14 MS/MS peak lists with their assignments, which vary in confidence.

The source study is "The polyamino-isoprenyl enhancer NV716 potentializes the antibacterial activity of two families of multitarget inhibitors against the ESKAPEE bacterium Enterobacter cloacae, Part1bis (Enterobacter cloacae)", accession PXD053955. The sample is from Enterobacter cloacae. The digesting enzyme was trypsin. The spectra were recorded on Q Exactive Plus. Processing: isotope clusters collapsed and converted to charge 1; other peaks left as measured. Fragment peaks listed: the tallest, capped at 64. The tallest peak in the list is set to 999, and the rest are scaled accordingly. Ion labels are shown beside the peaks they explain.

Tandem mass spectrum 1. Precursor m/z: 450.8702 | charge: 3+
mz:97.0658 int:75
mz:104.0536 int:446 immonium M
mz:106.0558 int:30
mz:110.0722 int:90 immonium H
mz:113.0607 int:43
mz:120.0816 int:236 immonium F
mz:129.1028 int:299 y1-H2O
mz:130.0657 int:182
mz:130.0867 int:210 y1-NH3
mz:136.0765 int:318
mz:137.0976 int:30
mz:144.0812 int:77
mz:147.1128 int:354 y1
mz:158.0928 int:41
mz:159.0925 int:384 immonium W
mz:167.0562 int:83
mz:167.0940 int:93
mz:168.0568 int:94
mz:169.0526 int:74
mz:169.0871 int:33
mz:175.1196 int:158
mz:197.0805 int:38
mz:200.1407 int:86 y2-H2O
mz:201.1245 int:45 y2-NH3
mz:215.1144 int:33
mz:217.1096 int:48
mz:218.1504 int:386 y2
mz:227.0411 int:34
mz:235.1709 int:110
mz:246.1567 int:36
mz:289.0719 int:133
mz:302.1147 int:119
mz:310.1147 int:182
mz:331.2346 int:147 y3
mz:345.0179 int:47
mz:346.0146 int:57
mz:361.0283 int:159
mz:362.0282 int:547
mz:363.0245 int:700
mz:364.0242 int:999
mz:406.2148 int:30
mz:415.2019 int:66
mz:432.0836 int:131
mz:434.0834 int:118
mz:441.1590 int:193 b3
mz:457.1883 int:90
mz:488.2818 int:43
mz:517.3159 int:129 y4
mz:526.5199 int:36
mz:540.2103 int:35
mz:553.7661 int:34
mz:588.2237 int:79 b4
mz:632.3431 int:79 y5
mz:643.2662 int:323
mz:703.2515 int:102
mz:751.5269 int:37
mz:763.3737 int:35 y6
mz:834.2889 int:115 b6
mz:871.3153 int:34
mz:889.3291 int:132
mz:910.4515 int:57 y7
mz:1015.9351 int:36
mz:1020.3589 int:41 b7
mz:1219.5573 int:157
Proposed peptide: (cam)-MDHFMDWLAK (long shot, 25%) / MDH(cam)FMDWLAK (long shot, 25%) / MD(cam)HFMDWLAK (long shot, 20%)
The doubt is over which residue is modified.
Measured neutral mass: 1349.589 Da

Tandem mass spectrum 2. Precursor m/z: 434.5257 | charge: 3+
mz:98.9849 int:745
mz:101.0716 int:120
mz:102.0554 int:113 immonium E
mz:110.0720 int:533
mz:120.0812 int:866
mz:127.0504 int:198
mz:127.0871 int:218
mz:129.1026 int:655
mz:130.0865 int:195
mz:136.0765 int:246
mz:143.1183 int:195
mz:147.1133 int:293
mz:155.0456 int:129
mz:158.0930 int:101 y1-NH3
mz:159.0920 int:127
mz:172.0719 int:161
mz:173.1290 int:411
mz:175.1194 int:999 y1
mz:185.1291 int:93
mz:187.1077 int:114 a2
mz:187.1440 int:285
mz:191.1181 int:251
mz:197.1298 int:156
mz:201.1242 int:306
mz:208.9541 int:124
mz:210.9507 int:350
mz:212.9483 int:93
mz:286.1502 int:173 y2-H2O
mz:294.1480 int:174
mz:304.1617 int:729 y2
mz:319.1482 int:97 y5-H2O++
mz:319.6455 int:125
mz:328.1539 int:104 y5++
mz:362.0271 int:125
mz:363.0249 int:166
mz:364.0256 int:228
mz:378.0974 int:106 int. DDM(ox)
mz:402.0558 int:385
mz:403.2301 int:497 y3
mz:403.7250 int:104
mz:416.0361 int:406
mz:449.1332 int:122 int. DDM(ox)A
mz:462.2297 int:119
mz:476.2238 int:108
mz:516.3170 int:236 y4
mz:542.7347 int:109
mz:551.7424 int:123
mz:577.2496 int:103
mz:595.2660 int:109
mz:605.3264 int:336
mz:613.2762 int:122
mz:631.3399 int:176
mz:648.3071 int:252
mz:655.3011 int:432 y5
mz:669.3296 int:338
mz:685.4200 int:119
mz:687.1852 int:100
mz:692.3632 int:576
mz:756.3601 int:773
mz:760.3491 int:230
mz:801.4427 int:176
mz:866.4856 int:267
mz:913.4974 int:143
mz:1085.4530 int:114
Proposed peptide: VDDM(ox)AVDLVER and an aluminium ion in place of three protons (+23.958 Da), position not fixed by the fragments (very likely, 90%)
Measured neutral mass: 1300.555 Da

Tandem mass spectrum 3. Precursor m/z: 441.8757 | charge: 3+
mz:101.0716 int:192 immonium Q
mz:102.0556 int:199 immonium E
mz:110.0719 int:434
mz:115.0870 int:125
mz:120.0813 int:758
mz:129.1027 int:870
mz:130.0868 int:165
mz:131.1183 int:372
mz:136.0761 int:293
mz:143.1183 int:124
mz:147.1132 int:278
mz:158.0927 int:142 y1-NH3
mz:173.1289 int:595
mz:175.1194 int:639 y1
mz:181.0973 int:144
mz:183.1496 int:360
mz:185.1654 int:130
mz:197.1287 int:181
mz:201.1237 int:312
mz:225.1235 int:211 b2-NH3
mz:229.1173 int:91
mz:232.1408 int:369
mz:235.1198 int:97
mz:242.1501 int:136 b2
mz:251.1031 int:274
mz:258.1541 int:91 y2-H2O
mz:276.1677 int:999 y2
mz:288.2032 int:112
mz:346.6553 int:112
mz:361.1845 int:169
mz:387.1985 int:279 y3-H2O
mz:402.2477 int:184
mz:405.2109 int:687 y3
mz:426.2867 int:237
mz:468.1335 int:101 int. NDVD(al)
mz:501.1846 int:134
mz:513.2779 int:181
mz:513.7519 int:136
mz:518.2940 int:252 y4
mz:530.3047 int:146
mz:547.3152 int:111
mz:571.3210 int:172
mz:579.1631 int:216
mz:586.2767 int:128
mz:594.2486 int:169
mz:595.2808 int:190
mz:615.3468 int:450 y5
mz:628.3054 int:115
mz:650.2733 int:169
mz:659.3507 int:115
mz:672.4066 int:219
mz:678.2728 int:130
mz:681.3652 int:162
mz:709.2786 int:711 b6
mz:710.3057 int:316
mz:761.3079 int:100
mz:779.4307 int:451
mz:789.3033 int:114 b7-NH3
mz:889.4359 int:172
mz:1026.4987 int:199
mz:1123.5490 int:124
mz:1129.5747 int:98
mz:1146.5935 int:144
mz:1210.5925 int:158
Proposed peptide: LQNDVDPIETR + an aluminium ion in place of three protons (+23.958 Da) (site open) (very likely, 90%)
Measured neutral mass: 1322.605 Da

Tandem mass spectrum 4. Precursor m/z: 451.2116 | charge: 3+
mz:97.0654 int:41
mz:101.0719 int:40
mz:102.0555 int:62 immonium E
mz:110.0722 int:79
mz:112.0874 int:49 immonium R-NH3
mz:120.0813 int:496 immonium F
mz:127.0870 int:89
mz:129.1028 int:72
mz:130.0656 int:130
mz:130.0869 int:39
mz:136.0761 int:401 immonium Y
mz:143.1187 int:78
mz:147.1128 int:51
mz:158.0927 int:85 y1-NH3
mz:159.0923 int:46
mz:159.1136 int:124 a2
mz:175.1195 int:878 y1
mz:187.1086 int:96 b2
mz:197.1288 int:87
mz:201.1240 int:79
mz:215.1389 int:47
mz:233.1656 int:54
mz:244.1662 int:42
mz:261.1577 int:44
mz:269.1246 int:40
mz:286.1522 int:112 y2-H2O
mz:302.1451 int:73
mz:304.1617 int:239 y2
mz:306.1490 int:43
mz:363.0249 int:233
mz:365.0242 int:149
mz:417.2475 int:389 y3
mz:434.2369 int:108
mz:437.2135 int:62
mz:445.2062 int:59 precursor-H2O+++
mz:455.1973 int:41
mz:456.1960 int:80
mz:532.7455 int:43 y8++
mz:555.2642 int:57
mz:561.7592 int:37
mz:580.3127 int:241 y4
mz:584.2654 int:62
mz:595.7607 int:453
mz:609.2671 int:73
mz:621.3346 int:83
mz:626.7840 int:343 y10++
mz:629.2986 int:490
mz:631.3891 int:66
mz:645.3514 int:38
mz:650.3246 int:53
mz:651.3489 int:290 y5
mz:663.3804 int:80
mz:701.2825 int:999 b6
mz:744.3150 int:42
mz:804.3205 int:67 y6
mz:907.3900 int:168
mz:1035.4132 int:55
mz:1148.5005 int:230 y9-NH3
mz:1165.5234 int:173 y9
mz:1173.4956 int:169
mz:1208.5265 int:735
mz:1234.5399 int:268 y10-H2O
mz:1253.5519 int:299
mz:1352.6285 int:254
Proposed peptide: VSTFLDAYIER, carrying a calcium ion in place of two protons (+37.947 Da) at an undetermined site (very likely, 90%)
Measured neutral mass: 1350.613 Da

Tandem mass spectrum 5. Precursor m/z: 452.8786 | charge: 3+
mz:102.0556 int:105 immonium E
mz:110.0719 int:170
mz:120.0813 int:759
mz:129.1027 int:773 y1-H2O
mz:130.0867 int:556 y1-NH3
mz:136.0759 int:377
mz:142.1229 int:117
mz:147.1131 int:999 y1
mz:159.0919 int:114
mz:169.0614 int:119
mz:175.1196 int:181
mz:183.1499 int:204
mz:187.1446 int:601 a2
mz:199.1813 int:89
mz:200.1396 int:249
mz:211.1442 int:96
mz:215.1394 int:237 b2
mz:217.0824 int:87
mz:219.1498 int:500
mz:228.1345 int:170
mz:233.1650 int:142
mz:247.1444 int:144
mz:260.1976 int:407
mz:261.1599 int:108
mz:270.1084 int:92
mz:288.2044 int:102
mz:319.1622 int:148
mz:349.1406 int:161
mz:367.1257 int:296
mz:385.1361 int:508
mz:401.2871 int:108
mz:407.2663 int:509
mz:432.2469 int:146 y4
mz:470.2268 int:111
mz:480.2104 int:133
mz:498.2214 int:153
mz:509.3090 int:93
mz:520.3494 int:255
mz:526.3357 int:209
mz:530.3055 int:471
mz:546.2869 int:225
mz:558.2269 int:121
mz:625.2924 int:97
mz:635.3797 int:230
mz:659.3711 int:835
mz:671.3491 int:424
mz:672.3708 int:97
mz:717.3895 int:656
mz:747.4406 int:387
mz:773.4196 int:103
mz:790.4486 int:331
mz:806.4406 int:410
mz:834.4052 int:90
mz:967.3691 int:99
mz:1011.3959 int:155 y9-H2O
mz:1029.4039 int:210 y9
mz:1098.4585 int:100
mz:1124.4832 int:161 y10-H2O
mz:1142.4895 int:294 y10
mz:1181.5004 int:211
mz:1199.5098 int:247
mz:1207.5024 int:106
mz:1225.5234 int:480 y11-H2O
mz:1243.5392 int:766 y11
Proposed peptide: ITLTDDVEEGVK and a calcium ion in place of two protons (+37.947 Da), position not fixed by the fragments (toss-up, 40%)
Measured neutral mass: 1355.614 Da

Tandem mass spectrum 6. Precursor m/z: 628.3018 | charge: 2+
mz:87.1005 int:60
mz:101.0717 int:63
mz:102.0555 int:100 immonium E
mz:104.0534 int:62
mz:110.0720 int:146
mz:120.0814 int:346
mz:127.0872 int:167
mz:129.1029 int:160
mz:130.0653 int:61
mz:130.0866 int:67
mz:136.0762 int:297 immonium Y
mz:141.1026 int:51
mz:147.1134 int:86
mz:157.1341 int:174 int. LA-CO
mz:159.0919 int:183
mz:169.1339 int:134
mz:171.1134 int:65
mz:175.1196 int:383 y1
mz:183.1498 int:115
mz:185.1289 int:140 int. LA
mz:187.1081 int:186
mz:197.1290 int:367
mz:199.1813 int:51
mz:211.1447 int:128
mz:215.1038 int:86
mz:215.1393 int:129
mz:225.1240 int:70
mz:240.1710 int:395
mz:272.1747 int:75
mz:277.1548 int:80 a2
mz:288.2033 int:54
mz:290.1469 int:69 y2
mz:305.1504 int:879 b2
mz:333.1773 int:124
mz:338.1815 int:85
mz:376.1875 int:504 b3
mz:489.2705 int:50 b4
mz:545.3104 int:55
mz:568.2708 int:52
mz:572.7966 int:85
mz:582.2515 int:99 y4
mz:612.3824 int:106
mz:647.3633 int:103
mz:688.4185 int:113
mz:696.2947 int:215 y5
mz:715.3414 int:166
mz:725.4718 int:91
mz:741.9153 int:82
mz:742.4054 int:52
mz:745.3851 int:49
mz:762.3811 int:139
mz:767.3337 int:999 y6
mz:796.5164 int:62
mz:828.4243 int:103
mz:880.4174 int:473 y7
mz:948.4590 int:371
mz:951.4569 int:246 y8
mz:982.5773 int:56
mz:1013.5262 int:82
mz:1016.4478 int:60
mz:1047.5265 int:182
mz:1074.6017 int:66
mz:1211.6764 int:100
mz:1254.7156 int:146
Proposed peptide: (fo)-YLAIANYEDR (very likely, 85%)
Mass error: +0.8 ppm
Measured neutral mass: 1254.589 Da

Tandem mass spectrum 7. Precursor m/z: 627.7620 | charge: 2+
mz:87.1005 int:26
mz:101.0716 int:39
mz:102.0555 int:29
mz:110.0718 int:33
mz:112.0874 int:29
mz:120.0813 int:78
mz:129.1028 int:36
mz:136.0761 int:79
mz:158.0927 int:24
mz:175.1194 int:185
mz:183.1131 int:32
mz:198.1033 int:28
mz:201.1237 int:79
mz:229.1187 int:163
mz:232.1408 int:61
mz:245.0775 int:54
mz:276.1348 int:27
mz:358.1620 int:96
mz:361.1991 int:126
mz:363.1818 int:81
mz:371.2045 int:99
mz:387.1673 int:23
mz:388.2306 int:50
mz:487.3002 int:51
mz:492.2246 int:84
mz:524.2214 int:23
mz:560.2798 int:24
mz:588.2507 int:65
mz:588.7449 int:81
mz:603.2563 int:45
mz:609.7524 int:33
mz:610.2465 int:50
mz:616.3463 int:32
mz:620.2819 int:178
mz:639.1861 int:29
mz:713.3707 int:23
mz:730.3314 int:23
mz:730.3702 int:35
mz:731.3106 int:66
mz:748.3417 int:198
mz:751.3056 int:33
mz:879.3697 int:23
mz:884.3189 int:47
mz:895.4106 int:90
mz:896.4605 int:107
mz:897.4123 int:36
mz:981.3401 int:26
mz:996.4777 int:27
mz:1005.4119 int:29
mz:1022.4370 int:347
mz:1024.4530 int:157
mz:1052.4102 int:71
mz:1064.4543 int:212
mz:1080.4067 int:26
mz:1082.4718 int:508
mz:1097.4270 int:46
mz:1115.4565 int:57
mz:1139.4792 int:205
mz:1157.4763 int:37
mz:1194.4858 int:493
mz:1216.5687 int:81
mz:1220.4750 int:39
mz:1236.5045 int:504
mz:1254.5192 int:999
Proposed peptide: no reliable match
Measured neutral mass: 1253.509 Da

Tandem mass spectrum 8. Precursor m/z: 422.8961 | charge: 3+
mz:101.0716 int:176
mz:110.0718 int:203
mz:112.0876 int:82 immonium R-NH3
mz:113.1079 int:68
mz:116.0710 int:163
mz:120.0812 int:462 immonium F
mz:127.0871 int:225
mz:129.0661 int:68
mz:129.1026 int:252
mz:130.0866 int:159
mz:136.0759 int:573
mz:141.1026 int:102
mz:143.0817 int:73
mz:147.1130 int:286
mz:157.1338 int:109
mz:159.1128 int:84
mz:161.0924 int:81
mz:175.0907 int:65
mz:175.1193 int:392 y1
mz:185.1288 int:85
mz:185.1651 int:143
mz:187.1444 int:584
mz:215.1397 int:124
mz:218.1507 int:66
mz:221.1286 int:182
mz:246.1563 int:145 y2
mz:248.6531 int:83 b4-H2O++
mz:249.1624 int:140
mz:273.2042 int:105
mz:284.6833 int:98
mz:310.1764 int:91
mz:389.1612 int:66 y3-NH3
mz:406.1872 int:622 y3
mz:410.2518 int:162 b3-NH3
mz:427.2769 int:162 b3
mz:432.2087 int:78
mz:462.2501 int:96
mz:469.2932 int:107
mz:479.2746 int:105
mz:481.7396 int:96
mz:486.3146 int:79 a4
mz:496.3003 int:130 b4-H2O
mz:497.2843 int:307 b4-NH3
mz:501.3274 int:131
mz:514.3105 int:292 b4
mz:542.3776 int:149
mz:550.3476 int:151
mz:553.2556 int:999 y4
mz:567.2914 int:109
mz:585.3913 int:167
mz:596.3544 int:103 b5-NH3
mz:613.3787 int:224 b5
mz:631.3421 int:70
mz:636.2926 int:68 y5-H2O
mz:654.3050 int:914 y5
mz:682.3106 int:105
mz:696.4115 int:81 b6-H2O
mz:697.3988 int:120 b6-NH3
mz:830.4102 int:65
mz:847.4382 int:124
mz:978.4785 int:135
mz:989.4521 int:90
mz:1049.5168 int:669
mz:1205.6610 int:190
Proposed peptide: RVK(carb)SVTFC(cam)AR (likely, 65%) / (carb)-RVKSVTFC(cam)AR (long shot, 25%)
The doubt is over which residue is modified.
Measured neutral mass: 1265.666 Da

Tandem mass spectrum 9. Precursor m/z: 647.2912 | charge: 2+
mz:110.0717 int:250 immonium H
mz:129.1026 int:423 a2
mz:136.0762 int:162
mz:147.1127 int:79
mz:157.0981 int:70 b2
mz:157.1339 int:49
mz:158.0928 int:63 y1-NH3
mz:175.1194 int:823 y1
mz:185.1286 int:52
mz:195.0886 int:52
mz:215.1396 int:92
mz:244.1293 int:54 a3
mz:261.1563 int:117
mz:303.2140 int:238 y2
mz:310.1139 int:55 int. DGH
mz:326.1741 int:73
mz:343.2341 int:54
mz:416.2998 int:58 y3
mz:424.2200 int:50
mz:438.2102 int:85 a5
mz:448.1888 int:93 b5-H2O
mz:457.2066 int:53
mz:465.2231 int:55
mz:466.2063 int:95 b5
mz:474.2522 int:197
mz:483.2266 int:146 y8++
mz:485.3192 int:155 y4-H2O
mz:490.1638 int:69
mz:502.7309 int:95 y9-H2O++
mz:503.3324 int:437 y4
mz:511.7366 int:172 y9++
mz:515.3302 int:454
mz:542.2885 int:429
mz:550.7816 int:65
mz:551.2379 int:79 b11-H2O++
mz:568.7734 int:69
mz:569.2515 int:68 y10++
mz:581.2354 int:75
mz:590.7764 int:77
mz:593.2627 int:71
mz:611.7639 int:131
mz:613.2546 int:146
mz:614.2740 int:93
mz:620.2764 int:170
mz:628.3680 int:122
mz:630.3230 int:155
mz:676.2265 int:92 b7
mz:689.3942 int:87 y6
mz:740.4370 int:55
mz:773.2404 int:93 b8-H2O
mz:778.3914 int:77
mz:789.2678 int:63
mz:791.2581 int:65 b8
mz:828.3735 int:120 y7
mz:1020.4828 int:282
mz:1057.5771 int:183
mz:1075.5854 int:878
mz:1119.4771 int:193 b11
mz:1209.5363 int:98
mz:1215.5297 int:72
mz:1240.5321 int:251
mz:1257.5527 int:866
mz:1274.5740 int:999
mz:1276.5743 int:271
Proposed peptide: GVDGHDADSIKR with an aluminium ion in place of three protons (+23.958 Da) (unlocalised) (very likely, 90%)
Measured neutral mass: 1292.568 Da

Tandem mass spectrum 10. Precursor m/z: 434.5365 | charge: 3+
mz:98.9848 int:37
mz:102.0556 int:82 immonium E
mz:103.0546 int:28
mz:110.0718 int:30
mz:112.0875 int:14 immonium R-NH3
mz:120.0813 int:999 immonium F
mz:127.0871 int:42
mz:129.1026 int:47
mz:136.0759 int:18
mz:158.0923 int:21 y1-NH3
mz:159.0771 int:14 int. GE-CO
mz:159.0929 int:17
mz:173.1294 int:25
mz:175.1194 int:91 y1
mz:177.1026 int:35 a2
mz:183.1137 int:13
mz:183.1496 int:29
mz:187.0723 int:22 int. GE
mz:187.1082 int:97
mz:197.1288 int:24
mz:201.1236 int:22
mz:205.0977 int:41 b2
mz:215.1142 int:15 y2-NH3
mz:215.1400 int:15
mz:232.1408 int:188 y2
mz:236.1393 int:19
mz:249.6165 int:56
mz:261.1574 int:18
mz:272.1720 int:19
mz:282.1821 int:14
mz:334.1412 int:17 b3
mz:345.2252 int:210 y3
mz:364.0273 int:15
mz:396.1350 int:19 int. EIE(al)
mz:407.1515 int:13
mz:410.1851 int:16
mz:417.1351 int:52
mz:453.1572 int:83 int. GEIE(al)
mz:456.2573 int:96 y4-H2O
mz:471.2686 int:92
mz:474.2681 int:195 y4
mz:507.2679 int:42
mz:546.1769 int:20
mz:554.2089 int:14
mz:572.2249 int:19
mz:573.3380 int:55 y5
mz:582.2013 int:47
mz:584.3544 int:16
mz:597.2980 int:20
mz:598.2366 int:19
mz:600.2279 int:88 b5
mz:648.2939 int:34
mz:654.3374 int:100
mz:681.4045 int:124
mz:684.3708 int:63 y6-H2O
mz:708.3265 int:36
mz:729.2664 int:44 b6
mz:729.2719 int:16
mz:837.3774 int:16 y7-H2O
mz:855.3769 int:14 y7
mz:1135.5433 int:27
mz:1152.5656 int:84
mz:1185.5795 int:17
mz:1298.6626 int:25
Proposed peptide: FGEIEEVELGR with an aluminium ion in place of three protons (+23.958 Da) (unlocalised) (very likely, 90%)
Measured neutral mass: 1300.588 Da

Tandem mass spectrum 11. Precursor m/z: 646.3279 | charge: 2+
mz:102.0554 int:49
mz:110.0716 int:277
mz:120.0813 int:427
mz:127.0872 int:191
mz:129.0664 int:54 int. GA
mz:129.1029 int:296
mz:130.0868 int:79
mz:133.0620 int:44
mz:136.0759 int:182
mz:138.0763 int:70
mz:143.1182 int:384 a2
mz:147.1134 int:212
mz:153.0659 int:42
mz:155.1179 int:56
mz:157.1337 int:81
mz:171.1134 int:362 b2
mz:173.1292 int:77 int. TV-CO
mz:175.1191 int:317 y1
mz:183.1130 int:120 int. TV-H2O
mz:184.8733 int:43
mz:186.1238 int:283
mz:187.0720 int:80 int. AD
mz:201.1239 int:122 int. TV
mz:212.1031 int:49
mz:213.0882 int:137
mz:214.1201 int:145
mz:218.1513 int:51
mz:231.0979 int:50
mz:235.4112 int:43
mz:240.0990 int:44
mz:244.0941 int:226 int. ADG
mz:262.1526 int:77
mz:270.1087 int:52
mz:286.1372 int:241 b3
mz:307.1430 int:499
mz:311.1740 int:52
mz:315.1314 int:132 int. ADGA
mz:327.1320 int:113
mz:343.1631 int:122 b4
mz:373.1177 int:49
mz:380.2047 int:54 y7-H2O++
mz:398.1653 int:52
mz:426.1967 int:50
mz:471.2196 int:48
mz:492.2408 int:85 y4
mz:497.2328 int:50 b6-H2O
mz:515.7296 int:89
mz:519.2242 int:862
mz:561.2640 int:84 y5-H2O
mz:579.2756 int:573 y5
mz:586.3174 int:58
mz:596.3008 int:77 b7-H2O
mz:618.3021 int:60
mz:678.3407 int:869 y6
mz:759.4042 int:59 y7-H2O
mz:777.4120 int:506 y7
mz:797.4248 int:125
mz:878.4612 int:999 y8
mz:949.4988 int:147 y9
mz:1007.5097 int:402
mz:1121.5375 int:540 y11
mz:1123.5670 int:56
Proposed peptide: VADGATVVSTS(fo)TR (long shot, 35%) / VADGATVVST(fo)STR (long shot, 25%) / VADGATVVSTST(fo)R (long shot, 25%)
The doubt is over which residue is modified.
Measured neutral mass: 1290.641 Da

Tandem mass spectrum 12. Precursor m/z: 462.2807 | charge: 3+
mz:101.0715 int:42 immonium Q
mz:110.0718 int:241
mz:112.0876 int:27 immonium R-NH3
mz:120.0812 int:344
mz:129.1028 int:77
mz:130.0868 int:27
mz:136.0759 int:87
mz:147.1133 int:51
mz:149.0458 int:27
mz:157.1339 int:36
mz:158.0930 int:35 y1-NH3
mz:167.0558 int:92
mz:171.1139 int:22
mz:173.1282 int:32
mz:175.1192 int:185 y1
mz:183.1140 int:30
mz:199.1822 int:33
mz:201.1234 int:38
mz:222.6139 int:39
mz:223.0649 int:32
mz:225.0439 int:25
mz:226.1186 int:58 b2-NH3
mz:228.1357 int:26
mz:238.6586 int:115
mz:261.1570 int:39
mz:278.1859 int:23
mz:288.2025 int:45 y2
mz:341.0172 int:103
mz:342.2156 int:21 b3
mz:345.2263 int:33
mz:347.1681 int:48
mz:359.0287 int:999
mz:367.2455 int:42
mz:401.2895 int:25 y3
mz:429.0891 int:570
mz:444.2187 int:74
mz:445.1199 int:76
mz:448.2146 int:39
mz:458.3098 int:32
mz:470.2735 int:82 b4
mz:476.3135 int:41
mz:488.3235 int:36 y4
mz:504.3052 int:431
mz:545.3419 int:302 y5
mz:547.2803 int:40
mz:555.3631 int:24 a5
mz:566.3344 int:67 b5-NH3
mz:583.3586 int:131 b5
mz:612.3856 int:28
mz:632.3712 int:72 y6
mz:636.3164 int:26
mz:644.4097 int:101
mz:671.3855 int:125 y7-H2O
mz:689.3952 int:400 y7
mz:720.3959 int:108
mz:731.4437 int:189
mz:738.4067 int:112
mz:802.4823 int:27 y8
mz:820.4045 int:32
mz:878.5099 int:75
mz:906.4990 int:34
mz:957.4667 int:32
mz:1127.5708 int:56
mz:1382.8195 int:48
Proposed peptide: (cam)-GKVQLLGSGSILR (toss-up, 55%) / GK(cam)VQLLGSGSILR (long shot, 20%)
The doubt is over which residue is modified.
Measured neutral mass: 1383.820 Da

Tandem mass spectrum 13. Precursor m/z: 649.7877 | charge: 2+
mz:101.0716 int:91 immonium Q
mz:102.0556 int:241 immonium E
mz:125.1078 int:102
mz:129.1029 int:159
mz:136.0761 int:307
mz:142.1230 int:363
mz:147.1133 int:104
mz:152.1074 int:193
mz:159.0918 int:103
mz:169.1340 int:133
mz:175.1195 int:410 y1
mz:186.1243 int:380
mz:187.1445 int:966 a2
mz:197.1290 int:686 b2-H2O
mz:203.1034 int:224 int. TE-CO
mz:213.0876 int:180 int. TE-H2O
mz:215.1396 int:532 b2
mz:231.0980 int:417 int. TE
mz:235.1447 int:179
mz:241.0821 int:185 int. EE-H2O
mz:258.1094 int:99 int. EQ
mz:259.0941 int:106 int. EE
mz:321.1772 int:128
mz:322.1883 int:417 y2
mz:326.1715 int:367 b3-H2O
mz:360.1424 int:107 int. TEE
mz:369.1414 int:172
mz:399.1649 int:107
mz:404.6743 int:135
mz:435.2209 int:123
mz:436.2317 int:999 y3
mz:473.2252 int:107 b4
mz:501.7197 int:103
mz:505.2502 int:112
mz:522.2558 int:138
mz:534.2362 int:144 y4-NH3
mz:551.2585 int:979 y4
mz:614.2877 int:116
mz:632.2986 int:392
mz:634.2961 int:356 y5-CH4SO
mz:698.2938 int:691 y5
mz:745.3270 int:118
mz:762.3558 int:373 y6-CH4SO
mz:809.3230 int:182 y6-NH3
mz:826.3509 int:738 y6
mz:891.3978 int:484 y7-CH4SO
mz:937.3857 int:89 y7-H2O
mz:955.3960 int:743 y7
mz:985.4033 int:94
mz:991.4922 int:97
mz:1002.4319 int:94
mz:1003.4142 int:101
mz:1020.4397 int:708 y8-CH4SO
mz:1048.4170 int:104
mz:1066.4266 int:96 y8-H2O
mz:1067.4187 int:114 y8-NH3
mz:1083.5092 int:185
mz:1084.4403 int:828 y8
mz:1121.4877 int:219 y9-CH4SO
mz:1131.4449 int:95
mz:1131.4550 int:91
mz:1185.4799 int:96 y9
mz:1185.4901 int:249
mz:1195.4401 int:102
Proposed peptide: LTEEQM(ox)N(deam)NFR (likely, 70%) / LTEEQM(ox)NN(deam)FR (long shot, 30%)
The doubt is over which residue is modified.
Measured neutral mass: 1297.561 Da

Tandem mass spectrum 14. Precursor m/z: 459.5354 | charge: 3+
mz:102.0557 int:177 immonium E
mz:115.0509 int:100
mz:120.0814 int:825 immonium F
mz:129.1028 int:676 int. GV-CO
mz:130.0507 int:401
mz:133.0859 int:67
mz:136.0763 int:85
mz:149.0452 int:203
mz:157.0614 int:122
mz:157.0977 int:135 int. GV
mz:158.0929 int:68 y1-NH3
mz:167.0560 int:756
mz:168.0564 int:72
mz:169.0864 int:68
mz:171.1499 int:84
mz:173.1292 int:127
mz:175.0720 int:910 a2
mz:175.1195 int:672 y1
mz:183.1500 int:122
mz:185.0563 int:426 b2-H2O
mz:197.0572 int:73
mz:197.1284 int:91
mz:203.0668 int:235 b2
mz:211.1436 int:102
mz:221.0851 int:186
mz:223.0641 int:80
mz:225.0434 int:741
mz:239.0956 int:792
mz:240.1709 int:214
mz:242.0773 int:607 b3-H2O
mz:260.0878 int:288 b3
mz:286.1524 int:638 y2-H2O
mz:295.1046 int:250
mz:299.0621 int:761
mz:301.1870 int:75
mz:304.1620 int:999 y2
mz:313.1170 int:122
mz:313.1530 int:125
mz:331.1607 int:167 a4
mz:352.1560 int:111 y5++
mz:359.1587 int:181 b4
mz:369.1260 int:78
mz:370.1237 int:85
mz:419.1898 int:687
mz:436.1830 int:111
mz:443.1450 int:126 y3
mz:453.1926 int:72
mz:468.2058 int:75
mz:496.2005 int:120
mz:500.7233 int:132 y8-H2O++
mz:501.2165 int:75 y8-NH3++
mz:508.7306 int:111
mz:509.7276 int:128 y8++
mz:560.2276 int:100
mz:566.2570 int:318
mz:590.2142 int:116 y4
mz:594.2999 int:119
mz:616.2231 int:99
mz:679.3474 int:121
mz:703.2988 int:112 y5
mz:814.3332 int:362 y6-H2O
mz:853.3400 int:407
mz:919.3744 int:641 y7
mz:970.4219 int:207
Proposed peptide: DSGVVSELFDER with an aluminium ion in place of three protons (+23.958 Da); the site is not settled (very likely, 90%)
Measured neutral mass: 1375.584 Da